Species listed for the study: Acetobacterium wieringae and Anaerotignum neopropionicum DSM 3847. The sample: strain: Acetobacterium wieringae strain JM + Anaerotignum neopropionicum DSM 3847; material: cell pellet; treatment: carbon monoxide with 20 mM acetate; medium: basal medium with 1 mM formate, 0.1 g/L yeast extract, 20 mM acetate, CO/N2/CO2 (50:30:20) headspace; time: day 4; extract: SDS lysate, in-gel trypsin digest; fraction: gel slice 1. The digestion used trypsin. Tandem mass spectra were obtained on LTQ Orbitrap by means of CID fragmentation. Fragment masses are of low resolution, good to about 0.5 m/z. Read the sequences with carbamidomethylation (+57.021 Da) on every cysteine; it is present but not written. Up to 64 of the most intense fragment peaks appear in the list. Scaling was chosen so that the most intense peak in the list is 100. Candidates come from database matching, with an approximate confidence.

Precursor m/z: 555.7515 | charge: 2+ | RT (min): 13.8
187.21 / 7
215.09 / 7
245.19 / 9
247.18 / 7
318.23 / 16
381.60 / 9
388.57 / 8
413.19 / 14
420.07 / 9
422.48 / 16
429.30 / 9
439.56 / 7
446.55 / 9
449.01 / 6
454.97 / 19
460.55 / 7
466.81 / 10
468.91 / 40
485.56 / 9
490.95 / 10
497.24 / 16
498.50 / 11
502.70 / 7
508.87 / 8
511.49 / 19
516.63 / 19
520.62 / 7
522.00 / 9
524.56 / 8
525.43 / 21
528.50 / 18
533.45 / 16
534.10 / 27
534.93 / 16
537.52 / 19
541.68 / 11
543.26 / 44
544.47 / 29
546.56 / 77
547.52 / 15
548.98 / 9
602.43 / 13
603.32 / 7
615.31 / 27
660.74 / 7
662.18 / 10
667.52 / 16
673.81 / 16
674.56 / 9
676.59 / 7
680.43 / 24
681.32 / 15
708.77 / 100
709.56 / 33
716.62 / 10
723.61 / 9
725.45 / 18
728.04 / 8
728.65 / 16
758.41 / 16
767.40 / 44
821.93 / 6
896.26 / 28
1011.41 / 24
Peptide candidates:
* VDESEEFQK [confident]
Modified residues: none
Formula: C47H71N11O20
Calculated monoisotopic mass: 1109.4877 Da
Mass error: +0.7 ppm
Share of listed intensity explained: 23%
Bonds covered: 5 of 8
Annotated peaks:
187.21 / 7 = a2
215.09 / 7 = b2
245.19 / 9 = n/a
247.18 / 7 = n/a
318.23 / 16 = n/a
381.60 / 9 = n/a
388.57 / 8 = n/a
413.19 / 14 = b4-H2O
420.07 / 9 = n/a
422.48 / 16 = y3
429.30 / 9 = n/a
439.56 / 7 = n/a
446.55 / 9 = n/a
449.01 / 6 = y7 2+
454.97 / 19 = n/a
460.55 / 7 = n/a
466.81 / 10 = n/a
468.91 / 40 = n/a
485.56 / 9 = n/a
490.95 / 10 = n/a
497.24 / 16 = n/a
498.50 / 11 = n/a
502.70 / 7 = n/a
508.87 / 8 = n/a
511.49 / 19 = n/a
516.63 / 19 = n/a
520.62 / 7 = n/a
522.00 / 9 = n/a
524.56 / 8 = n/a
525.43 / 21 = n/a
528.50 / 18 = n/a
533.45 / 16 = n/a
534.10 / 27 = n/a
534.93 / 16 = n/a
537.52 / 19 = n/a
541.68 / 11 = n/a
543.26 / 44 = n/a
544.47 / 29 = n/a
546.56 / 77 = p-H2O 2+
547.52 / 15 = n/a
548.98 / 9 = n/a
602.43 / 13 = n/a
603.32 / 7 = n/a
615.31 / 27 = n/a
660.74 / 7 = n/a
662.18 / 10 = n/a
667.52 / 16 = n/a
673.81 / 16 = n/a
674.56 / 9 = n/a
676.59 / 7 = n/a
680.43 / 24 = y5
681.32 / 15 = n/a
708.77 / 100 = n/a
709.56 / 33 = n/a
716.62 / 10 = n/a
723.61 / 9 = n/a
725.45 / 18 = n/a
728.04 / 8 = n/a
728.65 / 16 = n/a
758.41 / 16 = n/a
767.40 / 44 = y6
821.93 / 6 = n/a
896.26 / 28 = y7
1011.41 / 24 = y8